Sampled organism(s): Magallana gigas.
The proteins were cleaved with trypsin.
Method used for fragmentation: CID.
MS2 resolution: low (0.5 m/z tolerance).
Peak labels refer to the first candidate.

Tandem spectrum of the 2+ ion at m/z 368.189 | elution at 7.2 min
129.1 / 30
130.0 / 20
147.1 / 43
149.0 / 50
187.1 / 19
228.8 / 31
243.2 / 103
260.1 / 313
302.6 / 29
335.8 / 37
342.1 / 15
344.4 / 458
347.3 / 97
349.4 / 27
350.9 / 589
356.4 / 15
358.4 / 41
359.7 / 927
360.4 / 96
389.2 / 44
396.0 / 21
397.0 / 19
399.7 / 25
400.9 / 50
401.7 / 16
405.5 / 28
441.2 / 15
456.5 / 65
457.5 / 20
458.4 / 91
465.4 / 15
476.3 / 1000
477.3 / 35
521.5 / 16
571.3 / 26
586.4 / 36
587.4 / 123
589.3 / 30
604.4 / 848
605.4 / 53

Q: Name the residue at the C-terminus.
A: Lysine (K).

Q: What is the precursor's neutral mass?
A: In daltons, 734.363, from (m/z − 1.00728) × 2.

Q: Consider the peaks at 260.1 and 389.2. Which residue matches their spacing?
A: The separation is 129.1, consistent with glutamate (E) at residue mass 129.0.

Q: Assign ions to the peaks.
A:
y1 +K: 147.1
y3 +SL: 347.3
y4 +E: 476.3
b3 +AGM: 260.1
b4 +E: 389.2
y2-NH3: 243.2
y4-H2O: 458.4
b6-H2O: 571.3
p-H2O 2+: 359.7
y4 isotope: 477.3

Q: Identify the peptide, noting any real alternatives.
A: AGMESLK
Confidence: 95%

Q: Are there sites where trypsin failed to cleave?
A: Zero missed sites.

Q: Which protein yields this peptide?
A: Protein numb (CGI_10003959, K1PY08), residues 406 to 412 (other genes whose proteins hold it: 5).

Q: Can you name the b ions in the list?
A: b3 and b4.

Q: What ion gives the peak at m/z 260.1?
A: Peak m/z 260.1 -> b3: the first 3 residues (AGM), charge 1+.